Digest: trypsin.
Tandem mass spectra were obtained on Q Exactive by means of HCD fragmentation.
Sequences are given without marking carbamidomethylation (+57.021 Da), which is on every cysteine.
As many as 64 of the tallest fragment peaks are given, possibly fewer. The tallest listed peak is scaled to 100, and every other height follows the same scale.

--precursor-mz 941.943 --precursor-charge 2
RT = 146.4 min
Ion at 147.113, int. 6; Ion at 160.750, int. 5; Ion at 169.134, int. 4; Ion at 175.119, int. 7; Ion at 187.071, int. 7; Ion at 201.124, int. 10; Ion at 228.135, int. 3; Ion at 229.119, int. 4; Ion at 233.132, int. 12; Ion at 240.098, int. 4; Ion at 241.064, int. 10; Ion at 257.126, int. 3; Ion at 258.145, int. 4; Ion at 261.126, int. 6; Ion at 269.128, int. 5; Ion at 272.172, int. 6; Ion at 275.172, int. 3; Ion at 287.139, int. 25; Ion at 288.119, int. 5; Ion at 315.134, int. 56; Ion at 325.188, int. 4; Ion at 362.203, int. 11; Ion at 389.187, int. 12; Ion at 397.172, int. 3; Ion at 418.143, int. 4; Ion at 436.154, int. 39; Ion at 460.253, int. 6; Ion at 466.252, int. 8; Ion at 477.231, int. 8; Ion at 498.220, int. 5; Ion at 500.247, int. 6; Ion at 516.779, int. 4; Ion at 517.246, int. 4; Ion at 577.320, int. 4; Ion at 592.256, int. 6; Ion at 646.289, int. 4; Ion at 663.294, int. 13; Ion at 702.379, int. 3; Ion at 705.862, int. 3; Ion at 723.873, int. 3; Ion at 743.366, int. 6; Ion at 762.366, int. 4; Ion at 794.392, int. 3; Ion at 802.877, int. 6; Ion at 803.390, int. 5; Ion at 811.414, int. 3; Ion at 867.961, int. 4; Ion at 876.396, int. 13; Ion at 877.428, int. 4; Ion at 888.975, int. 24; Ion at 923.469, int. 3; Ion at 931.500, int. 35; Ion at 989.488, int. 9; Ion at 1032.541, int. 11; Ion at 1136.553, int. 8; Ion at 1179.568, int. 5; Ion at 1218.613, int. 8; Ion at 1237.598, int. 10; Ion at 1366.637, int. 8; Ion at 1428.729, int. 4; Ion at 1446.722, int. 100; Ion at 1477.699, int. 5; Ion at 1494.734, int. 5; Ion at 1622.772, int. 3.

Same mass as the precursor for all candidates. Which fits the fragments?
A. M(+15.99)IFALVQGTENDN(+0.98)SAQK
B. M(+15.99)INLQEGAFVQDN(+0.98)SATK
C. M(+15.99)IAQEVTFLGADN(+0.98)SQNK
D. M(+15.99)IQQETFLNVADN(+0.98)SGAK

Choice D, M(+15.99)IQQETFLNVADN(+0.98)SGAK.

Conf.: near certain
Interpreted peaks:
147.11	y(1)
201.12	y(2)-NH3
233.13	a(2)
258.15	y(3)-NH3
261.13	b(2)
275.17	y(3)
325.19	b(3)-CH4SO
362.20	y(4)
389.19	b(3)
477.23	y(5)
517.25	b(4)
592.26	y(6)
646.29	b(5)
663.29	y(7)
762.37	y(8)
802.88	y(15)-H2O 2+
876.40	y(9)
989.49	y(10)
1136.55	y(11)
1237.60	y(12)
1366.64	y(13)
1477.70	y(14)-NH3
1494.73	y(14)
1622.77	y(15)